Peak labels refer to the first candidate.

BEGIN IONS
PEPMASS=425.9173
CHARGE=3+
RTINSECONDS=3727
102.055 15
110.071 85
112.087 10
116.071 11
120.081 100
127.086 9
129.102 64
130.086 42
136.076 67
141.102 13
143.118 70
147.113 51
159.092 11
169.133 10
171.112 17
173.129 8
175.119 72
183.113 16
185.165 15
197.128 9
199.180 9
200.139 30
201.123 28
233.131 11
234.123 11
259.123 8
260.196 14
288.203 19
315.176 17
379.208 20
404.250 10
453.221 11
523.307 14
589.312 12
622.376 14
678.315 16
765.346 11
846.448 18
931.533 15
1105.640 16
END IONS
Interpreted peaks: y1 at 147.11, y2 at 260.20, y4 at 404.25, y10 at 1105.64, b2 at 171.11, y1-18 at 129.10, y1-17 at 130.09, a2 at 143.12, imm R-17 at 112.09, imm F at 120.08
Shortlist:
  AVSRPTFISGLK (prob. 90%)
Elemental formula: C58H98N16O16 | Precursor error: -3.6 ppm

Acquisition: Sample species: Schistosoma mansoni. Sample details: material: male head; time: adult, 45 days after mouse infection; sex: male. The digestion used trypsin.